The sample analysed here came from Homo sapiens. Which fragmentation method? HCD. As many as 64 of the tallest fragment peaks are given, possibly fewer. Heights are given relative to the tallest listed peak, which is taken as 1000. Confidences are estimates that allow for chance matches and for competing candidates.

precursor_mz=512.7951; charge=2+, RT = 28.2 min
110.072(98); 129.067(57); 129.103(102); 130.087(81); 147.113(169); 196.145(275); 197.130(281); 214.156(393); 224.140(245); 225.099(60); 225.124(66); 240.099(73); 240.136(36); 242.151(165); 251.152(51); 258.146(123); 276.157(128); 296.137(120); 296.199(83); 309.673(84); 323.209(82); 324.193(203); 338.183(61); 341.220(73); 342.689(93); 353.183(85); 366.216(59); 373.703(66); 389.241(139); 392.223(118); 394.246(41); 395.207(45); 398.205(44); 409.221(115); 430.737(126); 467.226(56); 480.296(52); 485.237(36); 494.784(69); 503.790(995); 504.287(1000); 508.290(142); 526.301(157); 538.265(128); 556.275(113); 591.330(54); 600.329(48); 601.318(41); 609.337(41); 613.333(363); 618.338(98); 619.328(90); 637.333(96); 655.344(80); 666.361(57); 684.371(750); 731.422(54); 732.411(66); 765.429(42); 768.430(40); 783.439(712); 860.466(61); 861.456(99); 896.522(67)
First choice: QLVASHLEK
ID confidence: near certain, 99%
Modifications: none; Molecular formula: C45H77N13O14; Error: +4.2 ppm; Explained intensity: 81%; Observed mass: 1023.576 Da; Stretches of unproven order: none
Annotation:
147.113	y1
276.157	y2
389.241	y3
526.301	y4
613.333	y5
684.371	y6
342.689	y6^2
783.439	y7
392.223	y7^2
896.522	y8
242.151	b2
341.220	b3
129.103	y1-H2O
130.087	y1-NH3
258.146	y2-H2O
508.290	y4-H2O
666.361	y6-H2O
765.429	y7-H2O
224.140	b2-H2O
225.124	b2-NH3
323.209	b3-H2O
324.193	b3-NH3
394.246	b4-H2O
618.338	b6-H2O
619.328	b6-NH3
309.673	b6-H2O^2
731.422	b7-H2O
732.411	b7-NH3
366.216	b7-H2O^2
860.466	b8-H2O
861.456	b8-NH3
430.737	b8-H2O^2
214.156	a2
503.790	prec-H2O^2
504.287	prec-NH3^2
225.099	int. SH
251.152	int. HL
296.137	int. ASH
338.183	int. SHL
395.207	int. VASH
409.221	int. ASHL
467.226	int. SHLE
110.072	imm H